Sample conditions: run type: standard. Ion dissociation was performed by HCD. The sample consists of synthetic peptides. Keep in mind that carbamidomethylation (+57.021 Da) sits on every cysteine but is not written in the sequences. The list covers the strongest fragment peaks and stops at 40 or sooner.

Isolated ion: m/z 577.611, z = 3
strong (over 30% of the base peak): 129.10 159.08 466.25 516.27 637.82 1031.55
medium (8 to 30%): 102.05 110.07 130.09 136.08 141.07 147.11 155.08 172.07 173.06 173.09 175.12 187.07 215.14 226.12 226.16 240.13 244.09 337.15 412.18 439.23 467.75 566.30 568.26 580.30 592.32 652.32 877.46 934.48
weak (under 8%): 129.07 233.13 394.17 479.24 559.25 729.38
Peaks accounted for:
y1	175.12
y4	466.25
y6	652.32
y8	877.46
y8(2+)	439.23
y9	934.48
y9(2+)	467.75
y10	1031.55
y10(2+)	516.27
y12(2+)	580.30
y13(2+)	637.82
b2	187.07
a2	159.08
internal-GA	129.07
internal-PG	155.08
internal-NG	172.07
internal-DG	173.06
internal-GAP	226.12
internal-PK	226.16
internal-EN	244.09
internal-PGPKGE	566.30
Imm-E	102.05
Imm-H	110.07
Match: GENGVDGAPGPKGEPGHR
Estimated confidence: confident
Also possible: n/a
Mods: none
Monoisotopic mass: 1729.8132 Da
Neutral mass: 1729.811 Da